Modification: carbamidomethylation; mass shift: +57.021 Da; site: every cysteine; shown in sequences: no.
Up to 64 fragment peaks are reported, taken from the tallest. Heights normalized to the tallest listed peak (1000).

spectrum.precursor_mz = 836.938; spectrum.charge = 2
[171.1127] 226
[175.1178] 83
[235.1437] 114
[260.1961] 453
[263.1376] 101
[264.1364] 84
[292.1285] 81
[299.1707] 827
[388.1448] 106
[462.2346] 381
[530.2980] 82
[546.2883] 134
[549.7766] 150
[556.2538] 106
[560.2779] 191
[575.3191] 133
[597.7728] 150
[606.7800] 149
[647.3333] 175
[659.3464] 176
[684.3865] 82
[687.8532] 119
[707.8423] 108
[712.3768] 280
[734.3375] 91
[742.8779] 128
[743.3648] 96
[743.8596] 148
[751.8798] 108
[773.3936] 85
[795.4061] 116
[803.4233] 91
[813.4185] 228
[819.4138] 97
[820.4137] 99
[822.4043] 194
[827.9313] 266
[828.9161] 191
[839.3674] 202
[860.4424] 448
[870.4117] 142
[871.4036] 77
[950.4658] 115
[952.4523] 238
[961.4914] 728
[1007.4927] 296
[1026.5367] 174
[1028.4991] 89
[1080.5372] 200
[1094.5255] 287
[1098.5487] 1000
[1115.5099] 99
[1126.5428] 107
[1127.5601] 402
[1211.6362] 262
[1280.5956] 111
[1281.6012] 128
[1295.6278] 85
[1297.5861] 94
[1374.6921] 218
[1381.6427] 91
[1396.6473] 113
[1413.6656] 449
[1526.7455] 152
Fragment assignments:
260.20 → y2
546.29 → y5
647.33 → y6
803.42 → y8
860.44 → y9
961.49 → y10
1098.55 → y11
549.78 → y11^2
1211.64 → y12
1374.69 → y13
687.85 → y13^2
751.88 → y14^2
171.11 → b2
299.17 → b3
462.23 → b4
575.32 → b5
712.38 → b6
813.42 → b7
1026.54 → b10
1413.67 → b14
1526.75 → b15
1080.54 → y11-H2O
742.88 → y14-H2O^2
743.36 → y14-NH3^2
795.41 → b7-H2O
1281.60 → b13-NH3
1396.65 → b14-NH3
827.93 → precursor-H2O^2
292.13 → int QY
388.14 → int TGND
743.86 → y14-NH3^2 13C
Top hit: GIQYLHTGGVTGNDIK
ID confidence: confident
Elemental formula: C73H117N21O24
Share of listed intensity explained: 64%
Bonds covered: 11 of 15
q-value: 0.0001

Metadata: Taxon: Nicotiana benthamiana. Sample details: material: leaf; treatment: biotin labelling; extract: streptavidin enrichment of biotinylated proteins. Proteins were cut into peptides with trypsin. Instrument used: Q Exactive. Fragmentation used: HCD.